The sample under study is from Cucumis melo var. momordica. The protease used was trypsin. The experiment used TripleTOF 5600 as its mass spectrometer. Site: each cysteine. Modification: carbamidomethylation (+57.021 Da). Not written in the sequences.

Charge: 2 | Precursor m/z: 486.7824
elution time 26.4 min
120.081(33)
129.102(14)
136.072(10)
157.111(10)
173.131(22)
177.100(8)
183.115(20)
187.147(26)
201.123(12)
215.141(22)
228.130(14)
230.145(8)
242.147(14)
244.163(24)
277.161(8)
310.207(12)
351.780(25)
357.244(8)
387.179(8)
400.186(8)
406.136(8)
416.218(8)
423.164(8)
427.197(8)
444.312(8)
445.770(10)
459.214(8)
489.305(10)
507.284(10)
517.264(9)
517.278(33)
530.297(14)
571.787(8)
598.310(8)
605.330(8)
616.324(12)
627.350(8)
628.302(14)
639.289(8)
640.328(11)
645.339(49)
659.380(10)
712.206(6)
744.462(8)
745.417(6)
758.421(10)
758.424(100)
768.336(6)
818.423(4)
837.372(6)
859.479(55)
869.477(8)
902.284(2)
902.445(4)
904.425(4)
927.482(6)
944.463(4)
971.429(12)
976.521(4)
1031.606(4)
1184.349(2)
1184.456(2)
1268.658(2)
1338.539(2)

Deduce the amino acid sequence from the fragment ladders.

The uncharged mass of the precursor at m/z 486.7824 (2+) is 971.550 Da.

We read the y series from the C-terminus, starting from water plus a proton (19.018):
y2 244.163: +225.145 = a gap that fits K + P (order open)
y3 357.244: +113.081 = L/I
y4 517.278: +160.034 = C(+57.02)
y5 645.339: +128.061 = Q
y6 758.424: +113.085 = L/I
y7 859.479: +101.055 = T
From the last y ion to the whole peptide (MH+): 113.08 = L/I

b-ion series, N-terminus onward, starting at 1.007 (a proton):
b2 215.141: +214.134 = a gap that fits L/I + T (order open)
b(n) 616.324: +401.183 = an open gap
Whole peptide (MH+, less water) minus the last b ion: 338.22 = an open gap

Combined: LTLQCL[gap 225.145]. These steps give only the mass of each gap. I and L are not distinguished.

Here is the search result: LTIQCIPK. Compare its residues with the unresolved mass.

- PK: calculated 225.148, observed 225.145
Calculated mass 971.547 Da; observed 971.550 Da.

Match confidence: almost certain
Fragment ions: 758.42 y6, 859.48 y7, 645.34 y5, 517.28 y4, 187.15 a2, 244.16 y2, 215.14 b2, 129.10 y1-H2O, 628.30 y5-NH3, 616.32 b5, 310.21 b3-H2O, 357.24 y3, 598.31 b5-H2O